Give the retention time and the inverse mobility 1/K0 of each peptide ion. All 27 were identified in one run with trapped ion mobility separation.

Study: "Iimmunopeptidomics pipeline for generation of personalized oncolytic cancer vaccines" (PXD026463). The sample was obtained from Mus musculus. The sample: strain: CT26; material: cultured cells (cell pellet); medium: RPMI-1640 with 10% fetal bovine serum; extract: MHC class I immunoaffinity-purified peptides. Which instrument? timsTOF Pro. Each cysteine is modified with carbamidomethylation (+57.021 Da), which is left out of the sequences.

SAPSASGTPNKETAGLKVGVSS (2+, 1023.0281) RT 13.6 min; 1/K0 = 1.207
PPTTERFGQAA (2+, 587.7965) RT 12.4 min; 1/K0 = 0.908
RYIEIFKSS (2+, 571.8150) RT 15.9 min; 1/K0 = 0.910
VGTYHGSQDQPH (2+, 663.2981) RT 9.9 min; 1/K0 = 1.001
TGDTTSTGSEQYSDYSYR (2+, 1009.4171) RT 14.1 min; 1/K0 = 1.151
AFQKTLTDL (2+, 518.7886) RT 18.2 min; 1/K0 = 0.878
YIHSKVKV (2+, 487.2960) RT 9.0 min; 1/K0 = 0.874
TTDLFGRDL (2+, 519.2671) RT 20.8 min; 1/K0 = 0.876
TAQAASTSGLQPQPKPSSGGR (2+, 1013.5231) RT 10.4 min; 1/K0 = 1.265
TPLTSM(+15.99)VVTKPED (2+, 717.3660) RT 15.2 min; 1/K0 = 1.001
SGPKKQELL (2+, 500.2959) RT 6.7 min; 1/K0 = 0.868
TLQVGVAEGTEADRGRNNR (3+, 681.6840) RT 11.3 min; 1/K0 = 0.979
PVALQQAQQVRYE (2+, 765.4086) RT 15.9 min; 1/K0 = 1.031
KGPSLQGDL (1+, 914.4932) RT 14.0 min; 1/K0 = 1.168
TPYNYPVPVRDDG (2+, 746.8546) RT 17.6 min; 1/K0 = 1.015
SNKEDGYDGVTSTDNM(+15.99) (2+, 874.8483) RT 11.9 min; 1/K0 = 1.082
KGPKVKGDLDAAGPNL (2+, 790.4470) RT 12.6 min; 1/K0 = 1.068
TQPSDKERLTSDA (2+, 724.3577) RT 9.6 min; 1/K0 = 1.009
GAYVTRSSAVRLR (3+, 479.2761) RT 12.5 min; 1/K0 = 0.830
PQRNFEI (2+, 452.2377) RT 14.9 min; 1/K0 = 0.817
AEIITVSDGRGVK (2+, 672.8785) RT 10.1 min; 1/K0 = 1.026
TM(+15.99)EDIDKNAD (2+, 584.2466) RT 8.9 min; 1/K0 = 0.891
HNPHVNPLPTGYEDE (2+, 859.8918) RT 15.1 min; 1/K0 = 1.079
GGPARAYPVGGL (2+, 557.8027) RT 16.1 min; 1/K0 = 0.880
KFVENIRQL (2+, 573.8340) RT 15.0 min; 1/K0 = 0.935
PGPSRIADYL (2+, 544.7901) RT 19.7 min; 1/K0 = 0.868
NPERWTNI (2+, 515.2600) RT 15.4 min; 1/K0 = 0.849